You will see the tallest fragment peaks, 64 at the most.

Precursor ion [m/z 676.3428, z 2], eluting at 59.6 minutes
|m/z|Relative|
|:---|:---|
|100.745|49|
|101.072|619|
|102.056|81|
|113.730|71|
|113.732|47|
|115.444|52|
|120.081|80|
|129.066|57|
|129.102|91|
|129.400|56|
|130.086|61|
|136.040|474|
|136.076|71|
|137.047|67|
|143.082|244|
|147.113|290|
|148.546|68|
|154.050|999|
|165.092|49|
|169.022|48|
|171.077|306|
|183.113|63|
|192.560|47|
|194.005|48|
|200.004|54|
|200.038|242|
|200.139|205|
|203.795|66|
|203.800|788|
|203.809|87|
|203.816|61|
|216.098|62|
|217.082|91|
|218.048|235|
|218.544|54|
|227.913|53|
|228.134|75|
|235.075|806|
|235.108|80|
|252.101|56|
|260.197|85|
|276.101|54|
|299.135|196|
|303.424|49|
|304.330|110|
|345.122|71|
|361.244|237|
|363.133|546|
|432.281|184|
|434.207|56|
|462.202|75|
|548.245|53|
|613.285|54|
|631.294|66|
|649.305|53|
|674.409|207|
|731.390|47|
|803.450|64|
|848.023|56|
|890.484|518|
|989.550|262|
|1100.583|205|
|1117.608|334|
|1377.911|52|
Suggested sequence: SM[+15.9949]QVSELEATLK (near certain, 99%)
Mods: oxidation on M2
Chemical formula: C56H98N14O22S
Precursor error: +0.7 ppm
Intensity explained: 50%
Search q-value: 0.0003
Order taken from the database: S1-M2, L7-E8
Fragment annotation: [(235.075, "b(2)"), (101.072, "imm Q"), (363.133, "b(3)"), (890.484, "y(8)"), (1117.608, "y(10)"), (171.077, "b(2)-CH4SO"), (147.113, "y(1)"), (989.550, "y(9)"), (361.244, "y(3)"), (674.409, "y(6)"), (1100.583, "y(10)-NH3"), (299.135, "b(3)-CH4SO"), (432.281, "y(4)"), (129.102, "y(1)-H2O"), (260.197, "y(2)"), (102.056, "imm E"), (462.202, "b(4)"), (345.122, "b(3)-H2O"), (803.450, "y(7)"), (130.086, "y(1)-NH3"), (434.207, "a(4)")]

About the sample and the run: Digest: trypsin. MS used: Q Exactive.